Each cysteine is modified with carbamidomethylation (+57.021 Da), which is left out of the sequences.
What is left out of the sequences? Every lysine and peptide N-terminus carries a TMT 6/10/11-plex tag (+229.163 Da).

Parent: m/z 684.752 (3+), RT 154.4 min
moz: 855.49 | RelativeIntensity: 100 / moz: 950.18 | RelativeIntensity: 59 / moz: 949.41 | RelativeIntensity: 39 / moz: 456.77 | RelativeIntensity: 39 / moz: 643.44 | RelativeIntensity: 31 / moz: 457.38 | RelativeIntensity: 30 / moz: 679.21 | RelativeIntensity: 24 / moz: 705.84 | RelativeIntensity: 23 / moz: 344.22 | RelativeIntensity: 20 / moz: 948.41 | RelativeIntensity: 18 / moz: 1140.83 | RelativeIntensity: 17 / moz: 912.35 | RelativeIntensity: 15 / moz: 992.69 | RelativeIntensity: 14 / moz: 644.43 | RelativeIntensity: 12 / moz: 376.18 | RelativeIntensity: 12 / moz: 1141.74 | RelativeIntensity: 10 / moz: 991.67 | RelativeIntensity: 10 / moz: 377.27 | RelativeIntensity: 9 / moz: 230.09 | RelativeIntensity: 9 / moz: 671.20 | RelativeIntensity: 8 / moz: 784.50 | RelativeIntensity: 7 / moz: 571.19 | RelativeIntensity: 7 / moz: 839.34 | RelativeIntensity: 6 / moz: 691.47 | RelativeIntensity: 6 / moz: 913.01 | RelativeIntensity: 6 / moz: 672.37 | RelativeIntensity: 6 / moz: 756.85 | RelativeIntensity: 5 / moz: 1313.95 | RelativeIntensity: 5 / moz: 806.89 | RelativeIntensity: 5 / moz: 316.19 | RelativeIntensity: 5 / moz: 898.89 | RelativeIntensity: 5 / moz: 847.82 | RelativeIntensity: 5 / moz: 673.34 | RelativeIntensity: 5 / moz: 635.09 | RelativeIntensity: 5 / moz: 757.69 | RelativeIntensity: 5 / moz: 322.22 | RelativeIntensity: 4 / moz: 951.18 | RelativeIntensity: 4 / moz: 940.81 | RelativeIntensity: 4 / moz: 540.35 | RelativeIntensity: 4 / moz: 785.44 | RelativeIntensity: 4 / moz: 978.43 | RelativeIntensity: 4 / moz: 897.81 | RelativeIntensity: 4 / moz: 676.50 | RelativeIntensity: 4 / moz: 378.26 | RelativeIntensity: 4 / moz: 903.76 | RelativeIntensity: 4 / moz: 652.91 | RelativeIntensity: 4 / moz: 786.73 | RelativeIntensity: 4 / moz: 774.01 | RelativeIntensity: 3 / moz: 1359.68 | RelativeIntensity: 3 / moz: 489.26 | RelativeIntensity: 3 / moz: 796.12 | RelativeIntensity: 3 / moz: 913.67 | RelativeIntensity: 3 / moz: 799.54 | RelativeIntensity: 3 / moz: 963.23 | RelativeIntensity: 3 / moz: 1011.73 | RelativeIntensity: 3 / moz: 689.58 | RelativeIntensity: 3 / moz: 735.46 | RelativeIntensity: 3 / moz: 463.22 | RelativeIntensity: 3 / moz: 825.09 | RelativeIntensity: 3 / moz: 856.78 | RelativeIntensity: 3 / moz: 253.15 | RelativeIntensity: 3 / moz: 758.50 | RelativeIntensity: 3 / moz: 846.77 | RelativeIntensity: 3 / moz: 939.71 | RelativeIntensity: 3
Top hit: NPVMILNELRPGLK - very strong
Mods: only the fixed ones | Calculated monoisotopic mass: 2051.2331 Da | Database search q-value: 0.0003 | Neutral mass: 2051.234 Da | Order not shown by the fragments: P2-V3, L6-N7, P11-G12
Peak labels: 316.19 [a1], 322.22 [y4 2+], 344.22 [b1], 376.18 [y1], 456.77 [y6 2+], 489.26 [y2], 540.35 [b3], 635.09 [y9 2+], 643.44 [y4], 644.43 [y4 iso1], 691.47 [y10 2+], 705.84 [b10 2+], 784.50 [b5], 785.44 [b5 iso1], 799.54 [y5], 855.49 [y13 2+], 912.35 [y6], 1011.73 [b7], 1140.83 [b8], 1141.74 [b8 iso1]

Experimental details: The sample derives from Homo sapiens. The proteins were cleaved with trypsin. The instrument was Orbitrap Fusion, and the fragmentation method was CID. MS2 resolution: low (0.5 m/z tolerance).